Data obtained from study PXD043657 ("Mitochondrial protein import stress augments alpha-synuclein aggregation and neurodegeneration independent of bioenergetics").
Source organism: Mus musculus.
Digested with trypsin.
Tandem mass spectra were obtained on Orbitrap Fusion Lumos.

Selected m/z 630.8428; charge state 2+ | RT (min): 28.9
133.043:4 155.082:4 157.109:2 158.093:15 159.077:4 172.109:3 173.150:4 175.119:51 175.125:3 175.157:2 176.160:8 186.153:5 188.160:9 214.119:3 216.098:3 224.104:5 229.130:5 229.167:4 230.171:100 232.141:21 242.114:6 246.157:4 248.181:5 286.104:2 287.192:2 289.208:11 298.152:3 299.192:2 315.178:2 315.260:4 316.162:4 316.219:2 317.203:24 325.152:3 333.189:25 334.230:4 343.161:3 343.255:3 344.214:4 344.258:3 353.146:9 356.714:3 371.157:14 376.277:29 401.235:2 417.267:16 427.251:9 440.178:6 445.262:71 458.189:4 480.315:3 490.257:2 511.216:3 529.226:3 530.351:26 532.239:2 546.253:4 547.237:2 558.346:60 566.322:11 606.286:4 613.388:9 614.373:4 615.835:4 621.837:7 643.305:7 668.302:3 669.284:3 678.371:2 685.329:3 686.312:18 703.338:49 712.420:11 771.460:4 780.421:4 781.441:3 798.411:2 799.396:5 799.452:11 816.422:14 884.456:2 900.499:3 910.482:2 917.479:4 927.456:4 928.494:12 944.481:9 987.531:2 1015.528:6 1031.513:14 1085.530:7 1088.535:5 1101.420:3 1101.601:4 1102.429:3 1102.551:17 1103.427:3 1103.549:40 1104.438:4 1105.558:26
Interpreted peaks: y1 175.12; y2 246.16; y3 333.19; y6 606.29; y7 703.34; y8 816.42; y9 944.48; b1 317.20; b2 445.26; b3 558.35; b5 712.42; b6 799.45; b7 928.49; b8 1015.53; y1-H2O 157.11; y1-NH3 158.09; y2-NH3 229.13; y3-H2O 315.18; y3-NH3 316.16; y5-NH3 532.24; y7-H2O 685.33; y7-NH3 686.31; y8-H2O 798.41; y8-NH3 799.40; y9-NH3 927.46; b2-H2O 427.25; b6-H2O 781.44; b7-H2O 910.48; a1 289.21; a2 417.27; a3 530.35; a6 771.46; a7 900.50; a8 987.53; prec-H2O(2+) 621.84; int PG 155.08; int SA 159.08; int PGS-H2O 224.10; int PGS 242.11; int PGSE 371.16; int PGSES 458.19; int PGSESA 529.23; tag ion 230.17
Proposed peptides:
#1 [TMT6plex]-SQLPGSESAR	almost certain, 99%
Mods: a TMT 6/10/11-plex tag on the N-terminus
Molecular formula: C49[13C]4H90N15[15N]O19
Calculated monoisotopic mass: 1259.6673 Da
Cleavages seen: 9 of 9
Precursor neutral mass: 1259.671 Da
Order taken from the database: none